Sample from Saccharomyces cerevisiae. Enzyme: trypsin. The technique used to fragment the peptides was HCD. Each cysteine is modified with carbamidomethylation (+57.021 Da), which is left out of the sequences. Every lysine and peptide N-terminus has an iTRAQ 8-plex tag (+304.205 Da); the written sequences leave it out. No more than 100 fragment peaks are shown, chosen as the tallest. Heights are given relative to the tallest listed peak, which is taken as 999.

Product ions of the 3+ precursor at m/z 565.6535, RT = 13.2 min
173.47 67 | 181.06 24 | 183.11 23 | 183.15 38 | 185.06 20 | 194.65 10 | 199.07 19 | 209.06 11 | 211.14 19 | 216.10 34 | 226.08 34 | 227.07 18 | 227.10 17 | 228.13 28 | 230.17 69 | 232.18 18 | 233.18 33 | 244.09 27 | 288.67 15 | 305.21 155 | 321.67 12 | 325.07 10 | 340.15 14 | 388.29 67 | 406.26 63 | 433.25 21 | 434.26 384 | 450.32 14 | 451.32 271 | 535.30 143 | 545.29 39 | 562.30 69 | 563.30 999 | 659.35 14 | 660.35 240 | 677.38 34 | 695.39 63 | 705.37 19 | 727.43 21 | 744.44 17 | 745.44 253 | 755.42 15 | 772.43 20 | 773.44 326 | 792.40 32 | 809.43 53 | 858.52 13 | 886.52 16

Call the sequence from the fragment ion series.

Neutral mass 1693.939 Da (precursor m/z 565.6535, 3+).

The y-ion series, read from the C-terminus, with a start of 19.018 (water plus a proton):
y1 451.32: +432.30 = K(+304.21)
y3 695.39: +244.07 = a gap consistent with D + E, or M(+15.99) + P
y4 809.43: +114.04 = N
Subtract the last y ion from the whole peptide (MH+): 885.52 = a gap, not read here

Here is the b series, read from the N-terminus and starting from a proton (1.007):
b1 434.26: +433.25 = E with the terminal +304.21
b2 563.30: +129.04 = E
b3 660.35: +97.05 = P
b4 773.44: +113.09 = L/I
b5 886.52: +113.08 = L/I

Together the steps give EEPLLN[244.07 Da]K, with each open stretch written as its mass. Leu and Ile weigh the same, so both are written L.

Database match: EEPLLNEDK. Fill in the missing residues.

244.07: ED, 244.070 by calculation
Whole peptide: calculated 1693.935 Da, measured 1693.939.

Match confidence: 99%
Ion assignments:
- 183.15: int. PL-CO
- 211.14: int. PL
- 216.10: int. NE-CO
- 226.08: int. NE-H2O
- 227.10: int. EP
- 228.13: int. LN
- 244.09: int. NE
- 305.21: tag ion
- 406.26: a(1)
- 434.26: b(1)
- 451.32: y(1)
- 535.30: a(2)
- 545.29: b(2)-H2O
- 563.30: b(2)
- 660.35: b(3)
- 677.38: y(3)-H2O
- 695.39: y(3)
- 745.44: a(4)
- 755.42: b(4)-H2O
- 773.44: b(4)
- 792.40: y(4)-NH3
- 809.43: y(4)
- 858.52: a(5)
- 886.52: b(5)